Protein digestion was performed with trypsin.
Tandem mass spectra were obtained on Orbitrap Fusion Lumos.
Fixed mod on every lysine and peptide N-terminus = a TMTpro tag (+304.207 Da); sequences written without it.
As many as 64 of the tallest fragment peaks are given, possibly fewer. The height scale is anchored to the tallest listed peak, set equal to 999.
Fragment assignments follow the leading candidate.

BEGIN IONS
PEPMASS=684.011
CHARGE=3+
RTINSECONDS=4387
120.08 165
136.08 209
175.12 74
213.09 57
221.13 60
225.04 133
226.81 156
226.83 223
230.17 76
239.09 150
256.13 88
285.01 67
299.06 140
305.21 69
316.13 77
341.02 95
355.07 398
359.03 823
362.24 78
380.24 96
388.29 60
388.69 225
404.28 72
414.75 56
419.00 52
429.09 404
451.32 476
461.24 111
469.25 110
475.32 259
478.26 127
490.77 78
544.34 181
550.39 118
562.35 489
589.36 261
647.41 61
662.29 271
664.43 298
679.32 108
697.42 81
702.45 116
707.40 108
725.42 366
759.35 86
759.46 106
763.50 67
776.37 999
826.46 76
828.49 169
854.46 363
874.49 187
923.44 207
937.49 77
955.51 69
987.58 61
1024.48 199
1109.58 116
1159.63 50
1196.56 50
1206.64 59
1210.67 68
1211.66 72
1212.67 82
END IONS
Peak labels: 120.08 -> imm. F | 136.08 -> imm. Y | 175.12 -> y1 | 305.21 -> whole tag | 316.13 -> int(PW[Dioxidation]) | 362.24 -> b1 | 388.69 -> y7^2+ | 461.24 -> y5 | 475.32 -> b2 | 544.34 -> b3-H2O | 562.35 -> b3 | 662.29 -> y6-NH3 | 679.32 -> y6 | 697.42 -> a4 | 707.40 -> b4-H2O | 725.42 -> b4 | 759.35 -> y7-NH3 | 776.37 -> y7 | 826.46 -> a5 | 854.46 -> b5 | 923.44 -> y8 | 937.49 -> b6-H2O | 955.51 -> b6 | 1024.48 -> y9 | 1109.58 -> b8-H2O
Top hit: GISYETATFPW[Dioxidation]AASGR (90%)
Modified residues: dioxidation on W11 | Chemical formula: C86[13C]7H137N21[15N]2O29 | Calculated monoisotopic mass: 2049.0128 Da | Backbone bonds with an ion: 12 of 15 | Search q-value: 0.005